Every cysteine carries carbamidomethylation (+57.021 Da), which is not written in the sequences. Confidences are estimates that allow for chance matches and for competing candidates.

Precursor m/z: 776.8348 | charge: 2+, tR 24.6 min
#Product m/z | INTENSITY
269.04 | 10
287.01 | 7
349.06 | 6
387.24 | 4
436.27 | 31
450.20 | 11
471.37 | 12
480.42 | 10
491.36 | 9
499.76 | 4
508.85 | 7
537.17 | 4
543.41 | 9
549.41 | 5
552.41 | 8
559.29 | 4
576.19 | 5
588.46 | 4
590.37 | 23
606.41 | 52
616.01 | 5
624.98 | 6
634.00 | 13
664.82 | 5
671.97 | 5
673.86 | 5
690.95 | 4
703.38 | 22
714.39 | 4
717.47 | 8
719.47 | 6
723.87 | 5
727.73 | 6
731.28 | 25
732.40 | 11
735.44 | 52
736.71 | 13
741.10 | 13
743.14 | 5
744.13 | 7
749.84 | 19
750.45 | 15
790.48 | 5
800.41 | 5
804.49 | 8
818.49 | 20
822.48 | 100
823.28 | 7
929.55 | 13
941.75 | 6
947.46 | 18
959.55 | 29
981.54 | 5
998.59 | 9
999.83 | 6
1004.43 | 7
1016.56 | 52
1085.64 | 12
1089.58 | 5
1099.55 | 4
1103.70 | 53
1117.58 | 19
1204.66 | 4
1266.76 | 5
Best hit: (fo)-SGNYSGHSEGISSSR (0.85)
Molecular formula: C61H93N21O27
Monoisotopic mass: 1551.6550 Da
Share of listed intensity explained: 79%
Cleavages seen: 12 of 14
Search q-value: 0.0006
Neutral mass: 1551.655 Da
Stretches of unproven order: S13-R15
Annotated peaks: 436.27 = y4, 549.41 = y5, 606.41 = y6, 735.44 = y7, 822.48 = y8, 959.55 = y9, 480.42 = y9 2+, 1016.56 = y10, 508.85 = y10 2+, 1103.70 = y11, 552.41 = y11 2+, 1266.76 = y12, 634.00 = y12 2+, 690.95 = y13 2+, 719.47 = y14 2+, 450.20 = b4, 537.17 = b5, 731.28 = b7, 818.49 = b8, 947.46 = b9, 1004.43 = b10, 1117.58 = b11, 1204.66 = b12, 588.46 = y6-H2O, 717.47 = y7-H2O, 804.49 = y8-H2O, 471.37 = y9-H2O 2+, 998.59 = y10-H2O, 1085.64 = y11-H2O, 543.41 = y11-H2O 2+, 269.04 = b3-H2O, 576.19 = b6-H2O, 714.39 = b7-NH3, 800.41 = b8-H2O, 929.55 = b9-H2O, 1099.55 = b11-H2O, 703.38 = a7, 790.48 = a8, 1089.58 = a11, 732.40 = b7 isotope, 823.28 = y8 isotope

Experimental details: The study's record names Mus musculus and Rattus norvegicus. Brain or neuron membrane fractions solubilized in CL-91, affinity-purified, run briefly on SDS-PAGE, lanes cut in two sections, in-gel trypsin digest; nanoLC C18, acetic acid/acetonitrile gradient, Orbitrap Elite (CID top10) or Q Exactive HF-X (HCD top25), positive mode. Conditions of this sample: material: brain membrane fraction; treatment: affinity purification with anti-RTN4R; method: Orbitrap Elite, CID top10. Proteins were cut into peptides with trypsin. Fragments were measured at unit resolution, so match them within 0.5 m/z.